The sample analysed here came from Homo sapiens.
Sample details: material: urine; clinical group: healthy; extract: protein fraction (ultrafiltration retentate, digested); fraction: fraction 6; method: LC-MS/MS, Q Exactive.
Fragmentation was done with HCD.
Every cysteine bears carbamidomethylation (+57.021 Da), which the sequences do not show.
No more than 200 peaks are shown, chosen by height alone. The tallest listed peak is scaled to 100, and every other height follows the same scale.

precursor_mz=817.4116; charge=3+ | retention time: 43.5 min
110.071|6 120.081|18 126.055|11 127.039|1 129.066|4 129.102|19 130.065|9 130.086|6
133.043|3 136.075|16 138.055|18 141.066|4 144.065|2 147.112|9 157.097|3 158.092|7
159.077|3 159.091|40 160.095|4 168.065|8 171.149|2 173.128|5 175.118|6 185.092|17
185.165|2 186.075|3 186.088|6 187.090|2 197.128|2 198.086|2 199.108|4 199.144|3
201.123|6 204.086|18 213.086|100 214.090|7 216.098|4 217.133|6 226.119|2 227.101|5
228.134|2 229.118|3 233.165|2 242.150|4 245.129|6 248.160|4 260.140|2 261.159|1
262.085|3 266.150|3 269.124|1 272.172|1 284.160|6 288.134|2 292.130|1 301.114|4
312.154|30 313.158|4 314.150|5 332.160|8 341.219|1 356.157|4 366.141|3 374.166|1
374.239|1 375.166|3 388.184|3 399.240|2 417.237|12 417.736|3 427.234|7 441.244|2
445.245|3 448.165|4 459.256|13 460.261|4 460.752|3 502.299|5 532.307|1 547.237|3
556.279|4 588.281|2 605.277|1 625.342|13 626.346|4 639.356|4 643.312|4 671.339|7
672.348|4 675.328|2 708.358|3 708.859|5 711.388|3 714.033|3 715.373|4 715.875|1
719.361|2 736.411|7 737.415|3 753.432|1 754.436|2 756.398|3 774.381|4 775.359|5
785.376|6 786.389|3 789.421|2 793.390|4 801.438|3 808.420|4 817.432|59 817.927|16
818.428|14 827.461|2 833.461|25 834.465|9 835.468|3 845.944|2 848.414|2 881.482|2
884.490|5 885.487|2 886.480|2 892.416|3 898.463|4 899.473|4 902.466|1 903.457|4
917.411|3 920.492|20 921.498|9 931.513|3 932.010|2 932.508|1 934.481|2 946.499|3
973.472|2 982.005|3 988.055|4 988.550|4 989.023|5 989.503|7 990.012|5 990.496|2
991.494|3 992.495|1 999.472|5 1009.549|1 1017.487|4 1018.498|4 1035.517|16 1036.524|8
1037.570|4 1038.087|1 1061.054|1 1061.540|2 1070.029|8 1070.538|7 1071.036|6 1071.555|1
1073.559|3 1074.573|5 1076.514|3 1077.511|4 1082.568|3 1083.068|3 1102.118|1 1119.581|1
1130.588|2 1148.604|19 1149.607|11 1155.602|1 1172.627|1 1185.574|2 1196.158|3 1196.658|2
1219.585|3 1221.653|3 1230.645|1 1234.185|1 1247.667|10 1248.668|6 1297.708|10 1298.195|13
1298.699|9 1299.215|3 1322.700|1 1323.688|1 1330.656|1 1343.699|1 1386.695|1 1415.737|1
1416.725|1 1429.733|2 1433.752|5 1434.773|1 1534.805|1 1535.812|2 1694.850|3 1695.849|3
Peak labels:
immonium H 110.071
immonium F 120.081
y1-H2O 129.102
y1-NH3 130.086
immonium C(cam) 133.043
y1 147.112
immonium W 159.091
immonium W 13C 160.095
int(SI-CO) 173.128
a2 185.092
int(VP) 197.128
int(SI) 201.123
b2 213.086
b2 13C 214.090
int(PF-CO) 217.133
int(QV) 228.134
int(ID) 229.118
int(PF) 245.129
int(TW-CO) 260.140
int(CT) 262.085
a3 284.160
int(TW) 288.134
b3 312.154
b3 13C 313.158
int(PFS-H2O) 314.150
int(PFS) 332.160
y3 374.239
int(WVI) 399.240
y7^2 417.237
y7^2 13C 417.736
int(PFSI) 445.245
int(CTW) 448.165
y8^2 460.752
y4 502.299
int(CTWV) 547.237
b5 556.279
int(PFSIC) 605.277
y5 639.356
b6 643.312
y12-NH3^2 708.859
y6 736.411
y6 13C 737.415
b7 756.398
y7 833.461
y7 13C 834.465
y7 13C2 835.468
y8-H2O 902.466
y8-NH3 903.457
y8 920.492
y8 13C 921.498
b9-H2O 999.472
b9 1017.487
b9 13C 1018.498
y9 1035.517
y9 13C 1036.524
y18-NH3^2 1061.540
y18^2 1070.029
y18^2 13C 1070.538
y18^2 13C2 1071.036
y19^2 1119.581
y10-H2O 1130.588
y10 1148.604
y10 13C 1149.607
y11-NH3 1230.645
y11 1247.667
y11 13C 1248.668
y12-H2O 1415.737
y12 1433.752
y13 1534.805
y13 13C 1535.812
y14 1694.850
y14 13C 1695.849
Best match: PDVPFSICTWVIDSPPHQQVK
How sure: near certain
Modifications: only the fixed ones
Molecular formula: C112H168N28O32S
Precursor mass error: +1.2 ppm
Matched intensity: 51%
Backbone bonds with an ion: 17 of 20
Protein: Cubilin (CUBN, O60494)
Residues: 3299-3319
Observed mass: 2449.213 Da
Order not fixed by the main ion series: P1-D2, P4-F5, Q19-V20